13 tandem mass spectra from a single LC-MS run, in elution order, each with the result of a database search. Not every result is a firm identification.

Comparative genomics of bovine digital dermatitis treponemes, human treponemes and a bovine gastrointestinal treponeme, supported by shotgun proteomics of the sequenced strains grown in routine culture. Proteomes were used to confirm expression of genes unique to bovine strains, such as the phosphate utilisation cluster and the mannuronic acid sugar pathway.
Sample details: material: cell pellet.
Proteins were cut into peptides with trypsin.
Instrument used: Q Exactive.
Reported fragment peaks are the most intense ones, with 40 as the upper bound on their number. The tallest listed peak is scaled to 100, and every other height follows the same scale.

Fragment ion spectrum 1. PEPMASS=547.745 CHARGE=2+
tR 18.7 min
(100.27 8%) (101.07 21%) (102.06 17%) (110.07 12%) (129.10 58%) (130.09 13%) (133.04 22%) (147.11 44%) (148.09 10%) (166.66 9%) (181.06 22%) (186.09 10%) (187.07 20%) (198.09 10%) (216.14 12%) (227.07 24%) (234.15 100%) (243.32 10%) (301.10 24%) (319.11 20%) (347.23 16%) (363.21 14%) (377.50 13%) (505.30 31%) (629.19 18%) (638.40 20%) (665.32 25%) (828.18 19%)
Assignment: QDGEC(+57.02)GTLSK, high, 90%
Formula: C42H71N13O19S
Protein: Filaggrin-2 (FLG2, Q5D862)
Position in protein: 21-30
Precursor neutral mass: 1093.475 Da
Identified fragments:
101.07	a1
102.06	E immonium
129.10	y1-H2O
130.09	y1-NH3
133.04	C(cam) immonium
147.11	y1
187.07	int(GE)
216.14	y2-H2O
227.07	b2-NH3
234.15	y2
301.10	int(C(+57.02)GT-H2O)
319.11	int(C(+57.02)GT)
347.23	y3
505.30	y5
629.19	b6-H2O
665.32	y6

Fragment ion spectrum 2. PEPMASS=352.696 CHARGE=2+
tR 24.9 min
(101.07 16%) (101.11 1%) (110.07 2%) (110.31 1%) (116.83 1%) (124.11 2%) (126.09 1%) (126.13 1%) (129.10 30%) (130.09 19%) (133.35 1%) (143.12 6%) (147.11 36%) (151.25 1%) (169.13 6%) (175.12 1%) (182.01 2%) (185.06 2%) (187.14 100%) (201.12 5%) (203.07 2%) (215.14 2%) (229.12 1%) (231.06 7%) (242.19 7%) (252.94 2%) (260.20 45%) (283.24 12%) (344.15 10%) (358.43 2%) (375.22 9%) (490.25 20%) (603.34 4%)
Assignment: not identified
Precursor neutral mass: 703.377 Da

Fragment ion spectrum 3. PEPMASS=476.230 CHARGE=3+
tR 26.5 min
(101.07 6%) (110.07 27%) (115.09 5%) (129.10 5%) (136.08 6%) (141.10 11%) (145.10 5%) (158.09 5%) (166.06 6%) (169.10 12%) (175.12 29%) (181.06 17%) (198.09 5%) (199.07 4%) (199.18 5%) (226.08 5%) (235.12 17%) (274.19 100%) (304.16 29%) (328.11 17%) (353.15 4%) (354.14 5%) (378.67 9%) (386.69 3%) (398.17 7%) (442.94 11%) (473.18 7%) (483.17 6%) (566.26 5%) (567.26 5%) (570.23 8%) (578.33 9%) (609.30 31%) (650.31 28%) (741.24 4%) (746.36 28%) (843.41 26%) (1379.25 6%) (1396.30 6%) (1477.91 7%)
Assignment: QDTAPAPHGYDVR, high, 90%
Formula: C61H91N19O21
Protein: ABC transporter ATP-binding protein (HMPREF9195_02167, A0AA87NNT2)
Position in protein: 315-327
Precursor neutral mass: 1425.668 Da
Identified fragments:
101.07	a1
110.07	H immonium
136.08	Y immonium
141.10	int(AP-CO)
158.09	y1-NH3
169.10	int(AP)
175.12	y1
226.08	b2-H2O
235.12	int(PH)
274.19	y2
328.11	b3-NH3
398.17	b4-H2O
473.18	int(HGYD)
566.26	b6-H2O
570.23	int(PHGYD)
609.30	y5
746.36	y6
843.41	y7

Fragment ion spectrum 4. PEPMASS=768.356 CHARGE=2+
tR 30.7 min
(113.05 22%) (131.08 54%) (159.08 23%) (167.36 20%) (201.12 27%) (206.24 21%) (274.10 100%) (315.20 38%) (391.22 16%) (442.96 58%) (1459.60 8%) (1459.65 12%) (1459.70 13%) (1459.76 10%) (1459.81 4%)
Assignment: SADIESVC(+57.02)NSGTPAK, low, 60%
Precursor neutral mass: 1534.697 Da
Identified fragments:
131.08	a2
159.08	b2
201.12	y2-NH3
274.10	b3
315.20	y3

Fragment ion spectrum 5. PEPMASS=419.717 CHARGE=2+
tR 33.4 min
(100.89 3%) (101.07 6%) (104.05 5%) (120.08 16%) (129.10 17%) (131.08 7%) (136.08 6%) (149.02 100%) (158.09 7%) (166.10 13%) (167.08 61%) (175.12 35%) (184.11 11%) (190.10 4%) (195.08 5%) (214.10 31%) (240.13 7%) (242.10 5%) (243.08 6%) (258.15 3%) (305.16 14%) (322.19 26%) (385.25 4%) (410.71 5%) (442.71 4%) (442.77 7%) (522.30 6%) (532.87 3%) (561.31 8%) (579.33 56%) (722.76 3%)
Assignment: QMGTVFR, high, 85%
Formula: C36H59N11O10S
Precursor neutral mass: 837.419 Da
Identified fragments:
101.07	a1
104.05	M immonium
120.08	F immonium
158.09	y1-NH3
175.12	y1
240.13	int(GTV-H2O)
242.10	b2-H2O
243.08	b2-NH3
258.15	int(GTV)
305.16	y2-NH3
322.19	y2
410.71	p-H2O(2+)
522.30	y4
561.31	y5-H2O
579.33	y5

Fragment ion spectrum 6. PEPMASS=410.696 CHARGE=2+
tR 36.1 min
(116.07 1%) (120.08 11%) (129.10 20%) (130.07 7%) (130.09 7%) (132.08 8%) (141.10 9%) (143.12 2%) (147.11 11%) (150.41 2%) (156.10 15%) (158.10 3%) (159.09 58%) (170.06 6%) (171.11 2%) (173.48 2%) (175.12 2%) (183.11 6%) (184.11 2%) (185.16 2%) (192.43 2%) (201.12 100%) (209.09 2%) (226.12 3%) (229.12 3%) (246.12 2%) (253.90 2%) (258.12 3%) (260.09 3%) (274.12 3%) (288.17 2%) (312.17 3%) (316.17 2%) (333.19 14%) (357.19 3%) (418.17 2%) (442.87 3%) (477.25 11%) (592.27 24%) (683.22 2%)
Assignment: DIDGSWK, low, 60%
Precursor neutral mass: 819.377 Da
Identified fragments:
129.10	y1-H2O
130.09	y1-NH3
147.11	y1
159.09	W immonium
201.12	a2
229.12	b2
246.12	int(SW-CO)
260.09	int(DGS)
274.12	int(SW)
316.17	y2-NH3
333.19	y2
477.25	y4
592.27	y5

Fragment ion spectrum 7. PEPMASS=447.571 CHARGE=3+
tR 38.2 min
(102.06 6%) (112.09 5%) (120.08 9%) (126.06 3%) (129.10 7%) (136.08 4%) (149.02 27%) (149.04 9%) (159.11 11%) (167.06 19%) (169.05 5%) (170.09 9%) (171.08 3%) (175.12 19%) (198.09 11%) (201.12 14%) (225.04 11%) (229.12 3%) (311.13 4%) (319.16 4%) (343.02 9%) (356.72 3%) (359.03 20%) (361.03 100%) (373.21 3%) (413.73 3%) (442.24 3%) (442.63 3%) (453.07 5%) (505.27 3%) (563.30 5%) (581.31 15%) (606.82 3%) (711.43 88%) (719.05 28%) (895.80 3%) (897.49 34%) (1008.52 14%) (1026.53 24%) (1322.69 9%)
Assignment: TNDLISAVHTNR, low, 55%
Precursor neutral mass: 1339.691 Da
Identified fragments:
112.09	R-NH3 immonium
175.12	y1
198.09	b2-H2O
563.30	y10(2+)
897.49	y8

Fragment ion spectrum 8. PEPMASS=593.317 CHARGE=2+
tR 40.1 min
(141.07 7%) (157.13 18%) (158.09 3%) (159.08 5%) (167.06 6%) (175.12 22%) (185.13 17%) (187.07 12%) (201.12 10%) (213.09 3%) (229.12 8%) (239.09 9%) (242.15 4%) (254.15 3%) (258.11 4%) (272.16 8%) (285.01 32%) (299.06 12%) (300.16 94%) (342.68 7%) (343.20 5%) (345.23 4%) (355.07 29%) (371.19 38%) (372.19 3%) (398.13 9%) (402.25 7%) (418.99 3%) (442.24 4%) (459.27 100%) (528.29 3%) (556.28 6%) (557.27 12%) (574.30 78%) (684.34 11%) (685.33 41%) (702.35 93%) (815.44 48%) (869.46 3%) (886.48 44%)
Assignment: none found
Precursor neutral mass: 1184.619 Da

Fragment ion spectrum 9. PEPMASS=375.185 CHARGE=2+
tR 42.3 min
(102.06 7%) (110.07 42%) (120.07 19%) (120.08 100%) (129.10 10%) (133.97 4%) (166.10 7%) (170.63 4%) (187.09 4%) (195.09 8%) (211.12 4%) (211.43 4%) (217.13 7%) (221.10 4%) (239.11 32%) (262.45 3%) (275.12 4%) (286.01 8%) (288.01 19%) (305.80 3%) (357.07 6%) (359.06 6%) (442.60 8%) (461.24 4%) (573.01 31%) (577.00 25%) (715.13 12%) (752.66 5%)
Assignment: no reliable match
Precursor neutral mass: 748.355 Da

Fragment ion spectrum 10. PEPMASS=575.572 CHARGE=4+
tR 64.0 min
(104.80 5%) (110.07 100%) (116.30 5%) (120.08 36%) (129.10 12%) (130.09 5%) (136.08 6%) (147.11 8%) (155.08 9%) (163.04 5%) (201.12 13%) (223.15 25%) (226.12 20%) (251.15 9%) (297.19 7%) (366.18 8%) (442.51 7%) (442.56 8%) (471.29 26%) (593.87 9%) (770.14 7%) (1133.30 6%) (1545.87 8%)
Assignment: HIDLSFGVEDVRIPLHPGAVK, high, 90%
Formula: C105H167N29O29
Protein: TAXI family TRAP transporter solute receptor (HMPREF9195_02351, A0AA87TDX4)
Position in protein: 302-322
Precursor neutral mass: 2298.259 Da
Identified fragments:
110.07	H immonium
120.08	F immonium
129.10	y1-H2O
130.09	y1-NH3
147.11	y1
155.08	int(PG)
201.12	int(LS)
223.15	a2
226.12	int(PGA)
251.15	b2
366.18	b3
471.29	y5
593.87	y11(2+)

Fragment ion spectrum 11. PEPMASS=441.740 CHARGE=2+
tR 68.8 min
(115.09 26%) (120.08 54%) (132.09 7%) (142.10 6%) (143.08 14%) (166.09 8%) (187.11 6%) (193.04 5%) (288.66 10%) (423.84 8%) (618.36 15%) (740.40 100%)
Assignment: unidentified
Precursor neutral mass: 881.465 Da

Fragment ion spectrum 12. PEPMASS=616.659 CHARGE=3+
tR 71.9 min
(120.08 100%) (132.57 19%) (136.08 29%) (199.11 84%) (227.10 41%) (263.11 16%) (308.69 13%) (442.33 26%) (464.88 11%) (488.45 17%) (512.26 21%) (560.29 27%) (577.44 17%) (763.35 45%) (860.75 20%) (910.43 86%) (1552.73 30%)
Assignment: no peptide assigned
Precursor neutral mass: 1846.955 Da

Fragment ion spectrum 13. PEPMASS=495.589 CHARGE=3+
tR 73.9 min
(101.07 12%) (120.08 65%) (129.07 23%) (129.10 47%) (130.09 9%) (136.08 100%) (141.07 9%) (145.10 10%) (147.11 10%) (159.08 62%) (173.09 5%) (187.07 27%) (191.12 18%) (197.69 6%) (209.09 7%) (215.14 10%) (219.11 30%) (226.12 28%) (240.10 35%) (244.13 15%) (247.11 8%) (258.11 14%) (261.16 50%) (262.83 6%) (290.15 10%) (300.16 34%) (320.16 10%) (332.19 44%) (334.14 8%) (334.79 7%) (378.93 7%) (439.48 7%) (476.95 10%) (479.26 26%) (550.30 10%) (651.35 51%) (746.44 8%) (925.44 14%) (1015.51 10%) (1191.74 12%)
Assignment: unidentified
Precursor neutral mass: 1483.745 Da
Some peaks fit a peptide that may have been co-isolated: DAIEQYLTAFANK (3+, m/z 495.25): y1 147.11, b2 187.07, y2 261.16, b3 300.16, y3 332.19, y4 479.26, y5 550.30, y6 651.35